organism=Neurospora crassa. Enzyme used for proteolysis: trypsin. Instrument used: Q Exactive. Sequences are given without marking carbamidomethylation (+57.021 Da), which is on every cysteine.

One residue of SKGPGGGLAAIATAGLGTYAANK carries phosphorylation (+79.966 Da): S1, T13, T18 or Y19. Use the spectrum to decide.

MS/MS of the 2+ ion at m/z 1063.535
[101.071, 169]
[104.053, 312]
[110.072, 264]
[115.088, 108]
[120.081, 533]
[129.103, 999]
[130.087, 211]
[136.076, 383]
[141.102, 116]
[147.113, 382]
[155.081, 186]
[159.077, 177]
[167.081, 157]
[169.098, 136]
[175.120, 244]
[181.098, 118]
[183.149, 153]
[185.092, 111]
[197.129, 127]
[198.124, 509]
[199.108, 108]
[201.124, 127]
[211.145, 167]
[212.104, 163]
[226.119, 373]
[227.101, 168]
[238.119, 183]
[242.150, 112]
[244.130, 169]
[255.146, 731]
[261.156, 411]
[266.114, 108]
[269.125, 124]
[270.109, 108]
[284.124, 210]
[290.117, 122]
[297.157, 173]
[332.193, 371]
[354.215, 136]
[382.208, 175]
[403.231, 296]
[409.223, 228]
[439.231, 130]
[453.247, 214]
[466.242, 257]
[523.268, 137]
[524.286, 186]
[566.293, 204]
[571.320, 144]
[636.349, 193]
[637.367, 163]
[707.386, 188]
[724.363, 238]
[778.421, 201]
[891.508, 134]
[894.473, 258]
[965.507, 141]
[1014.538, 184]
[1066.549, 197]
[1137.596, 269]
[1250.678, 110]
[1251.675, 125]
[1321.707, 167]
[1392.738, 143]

Position of the modification: S1. Written out: S(ph)KGPGGGLAAIATAGLGTYAANK. With the modification on S1 there is a fit to y11 at 1066.549, y12 at 1137.596 and y14 at 1321.707; with it on T13 there is not. What is seen for y7 at 724.363, y9 at 894.473 and y12 at 1137.596 fits S1 and does not fit T18. The observation of y7 at 724.363, y9 at 894.473 and y12 at 1137.596 is consistent with S1 and inconsistent with Y19.

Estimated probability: 99%
Peak labels:
m/z 129.103: y1-H2O
m/z 130.087: y1-NH3
m/z 136.076: immonium Y
m/z 147.113: y1
m/z 155.081: internal GP
m/z 159.077: internal GT
m/z 198.124: b2-H3PO4
m/z 212.104: internal GPG
m/z 242.150: internal GLA
m/z 244.130: y2-NH3
m/z 255.146: b3-H3PO4
m/z 261.156: y2
m/z 269.125: internal GPGG
m/z 332.193: y3
m/z 382.208: internal PGGGL
m/z 403.231: y4
m/z 409.223: b5-H3PO4
m/z 453.247: internal PGGGLA
m/z 466.242: b6-H3PO4
m/z 523.268: b7-H3PO4
m/z 566.293: y5
m/z 636.349: b8-H3PO4
m/z 707.386: b9-H3PO4
m/z 724.363: y7
m/z 778.421: b10-H3PO4
m/z 891.508: b11-H3PO4
m/z 894.473: y9
m/z 965.507: y10
m/z 1014.538: precursor-H3PO4++
m/z 1066.549: y11
m/z 1137.596: y12
m/z 1250.678: y13
m/z 1251.675: y13 13C
m/z 1321.707: y14
m/z 1392.738: y15